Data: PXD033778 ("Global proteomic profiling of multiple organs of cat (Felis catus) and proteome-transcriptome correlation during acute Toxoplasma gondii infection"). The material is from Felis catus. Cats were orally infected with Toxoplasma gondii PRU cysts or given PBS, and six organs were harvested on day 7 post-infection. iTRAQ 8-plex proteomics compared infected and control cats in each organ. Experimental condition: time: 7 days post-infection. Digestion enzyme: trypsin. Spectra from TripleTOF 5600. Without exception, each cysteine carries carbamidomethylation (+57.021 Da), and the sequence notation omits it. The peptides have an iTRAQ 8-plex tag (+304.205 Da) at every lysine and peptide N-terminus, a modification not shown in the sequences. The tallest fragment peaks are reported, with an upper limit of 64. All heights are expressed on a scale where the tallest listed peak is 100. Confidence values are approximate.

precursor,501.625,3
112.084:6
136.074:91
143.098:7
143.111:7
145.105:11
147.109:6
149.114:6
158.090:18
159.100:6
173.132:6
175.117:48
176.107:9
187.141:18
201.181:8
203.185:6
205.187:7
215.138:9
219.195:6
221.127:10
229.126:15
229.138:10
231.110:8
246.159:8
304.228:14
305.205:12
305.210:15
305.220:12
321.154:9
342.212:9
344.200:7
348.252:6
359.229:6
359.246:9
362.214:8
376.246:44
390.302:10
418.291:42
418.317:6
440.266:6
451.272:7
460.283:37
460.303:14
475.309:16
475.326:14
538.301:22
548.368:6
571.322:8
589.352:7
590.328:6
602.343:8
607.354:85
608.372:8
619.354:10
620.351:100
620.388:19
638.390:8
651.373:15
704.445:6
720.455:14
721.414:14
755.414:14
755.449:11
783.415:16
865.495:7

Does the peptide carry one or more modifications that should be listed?
No.

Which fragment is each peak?
175.117,y(1)
246.159,y(2)
359.246,y(3)
460.283,y(4)
607.354,y(5)
418.291,b(1)
620.351,b(3)
783.415,b(4)
158.090,y(1)-NH3
229.126,y(2)-NH3
342.212,y(3)-NH3
589.352,y(5)-H2O
590.328,y(5)-NH3
865.495,y(7)-H2O
602.343,b(3)-H2O
390.302,a(1)
755.414,a(4)
187.141,int. TL-CO
215.138,int. TL
136.074,Imm-Y
305.210,tag ion

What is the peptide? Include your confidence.
LSDYLFTLAR, 0.99

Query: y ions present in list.
y1, y2, y3, y4 and y5.

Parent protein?
Cobalamin adenosyltransferase-like domain-containing protein (MMAB, A0ABI8AGD9), residues 286 to 295.

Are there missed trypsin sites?
None.